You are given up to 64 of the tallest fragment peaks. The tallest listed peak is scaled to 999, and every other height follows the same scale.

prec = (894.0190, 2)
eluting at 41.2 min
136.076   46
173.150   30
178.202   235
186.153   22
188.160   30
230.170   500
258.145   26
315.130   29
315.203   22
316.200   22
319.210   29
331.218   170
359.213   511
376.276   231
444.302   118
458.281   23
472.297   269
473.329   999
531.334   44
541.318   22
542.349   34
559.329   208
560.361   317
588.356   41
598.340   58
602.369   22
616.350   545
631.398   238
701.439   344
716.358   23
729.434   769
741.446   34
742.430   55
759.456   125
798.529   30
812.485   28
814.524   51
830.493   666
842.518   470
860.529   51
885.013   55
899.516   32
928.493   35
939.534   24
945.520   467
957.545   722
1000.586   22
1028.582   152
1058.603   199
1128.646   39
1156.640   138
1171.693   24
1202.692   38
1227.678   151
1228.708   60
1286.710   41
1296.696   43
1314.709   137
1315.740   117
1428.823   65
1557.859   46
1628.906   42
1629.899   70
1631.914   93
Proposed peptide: [+229.1629]-EISGIIN[+0.9840]AQASPK[+229.1629]
Match confidence: 0.99
PTMs: a TMT 6/10/11-plex tag on the N-terminus, deamidation on N7 and a TMT 6/10/11-plex tag on K13
Molecular formula: C73[13C]8H137N17[15N]2O25
Theoretical neutral mass: 1786.0242 Da
Mass error: -0.4 ppm
Explained intensity: 91%
Bonds covered: 12 of 12
Taxon: Mus musculus
Residues the ladder does not order: none
What each peak is:
136.076   46 <?>
173.150   30 <?>
178.202   235 <?>
186.153   22 <?>
188.160   30 <?>
230.170   500 <cleaved tag>
258.145   26 <internal-ISG>
315.130   29 <internal-N[+0.9840]AQ>
315.203   22 <?>
316.200   22 <?>
319.210   29 <?>
331.218   170 <a1>
359.213   511 <b1>
376.276   231 <y1>
444.302   118 <a2>
458.281   23 <?>
472.297   269 <b2>
473.329   999 <y2>
531.334   44 <a3>
541.318   22 <b3-H2O>
542.349   34 <y3-H2O>
559.329   208 <b3>
560.361   317 <y3>
588.356   41 <a4>
598.340   58 <b4-H2O>
602.369   22 <?>
616.350   545 <b4>
631.398   238 <y4>
701.439   344 <a5>
716.358   23 <?>
729.434   769 <b5>
741.446   34 <y5-H2O>
742.430   55 <y5-NH3>
759.456   125 <y5>
798.529   30 <?>
812.485   28 <y6-H2O>
814.524   51 <a6>
830.493   666 <y6>
842.518   470 <b6>
860.529   51 <?>
885.013   55 <prec-H2O++>
899.516   32 <?>
928.493   35 <y7-NH3>
939.534   24 <b7-H2O>
945.520   467 <y7>
957.545   722 <b7>
1000.586   22 <a8>
1028.582   152 <b8>
1058.603   199 <y8>
1128.646   39 <a9>
1156.640   138 <b9>
1171.693   24 <y9>
1202.692   38 <?>
1227.678   151 <b10>
1228.708   60 <y10>
1286.710   41 <a11>
1296.696   43 <b11-H2O>
1314.709   137 <b11>
1315.740   117 <y11>
1428.823   65 <y12>
1557.859   46 <?>
1628.906   42 <?>
1629.899   70 <?>
1631.914   93 <?>

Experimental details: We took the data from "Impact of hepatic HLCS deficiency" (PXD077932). Sample source (organism): Mus musculus. The sample: run type: fraction series; material: liver; genotype: Hlcs floxed; time: 24 h fasted; tmt mix: eGFP-injected control and iCre-injected Hlcs liver knockout; fraction: 2. Peptides were produced with trypsin as the protease. These are HCD spectra acquired on Orbitrap Fusion Lumos.